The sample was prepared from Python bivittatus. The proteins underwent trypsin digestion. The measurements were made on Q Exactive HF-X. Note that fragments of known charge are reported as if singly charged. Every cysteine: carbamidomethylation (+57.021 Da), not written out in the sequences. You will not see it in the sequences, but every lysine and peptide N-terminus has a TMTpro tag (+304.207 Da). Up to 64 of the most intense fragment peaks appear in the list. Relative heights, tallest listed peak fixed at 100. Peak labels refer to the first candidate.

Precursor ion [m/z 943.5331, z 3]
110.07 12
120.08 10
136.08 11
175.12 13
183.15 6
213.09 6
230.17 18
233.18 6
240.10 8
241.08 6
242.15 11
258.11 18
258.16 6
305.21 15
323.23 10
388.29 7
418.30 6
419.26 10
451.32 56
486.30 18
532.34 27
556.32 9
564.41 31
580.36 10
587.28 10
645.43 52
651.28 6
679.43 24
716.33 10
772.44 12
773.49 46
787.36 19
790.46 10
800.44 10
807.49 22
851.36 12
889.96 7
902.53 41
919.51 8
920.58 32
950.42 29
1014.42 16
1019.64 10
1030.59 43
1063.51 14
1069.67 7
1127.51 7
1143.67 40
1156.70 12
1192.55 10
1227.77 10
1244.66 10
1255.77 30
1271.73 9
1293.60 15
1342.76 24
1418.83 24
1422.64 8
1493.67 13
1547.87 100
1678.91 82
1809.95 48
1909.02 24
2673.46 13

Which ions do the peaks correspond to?
- y1 +K, 451.32
- y2 +L, 564.41
- y3 +D, 679.43
- y4 +Q, 807.49
- y5 +L, 920.58
- y6 +V, 1019.64
- b4, 1069.67
- b5 +S, 1156.70
- b6 +V, 1255.77
- b7 +Y, 1418.83
- b8 +E, 1547.87
- b9 +M, 1678.91
- b10 +M, 1809.95
- b11 +V, 1909.02
- y4-NH3, 790.46
- a6, 1227.77
- int(LQ), 242.15
- imm. F, 120.08
- imm. Y, 136.08
- tag ion, 305.21

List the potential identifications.
1) KGFQSVYEMMVLQDLK (confident, 99%)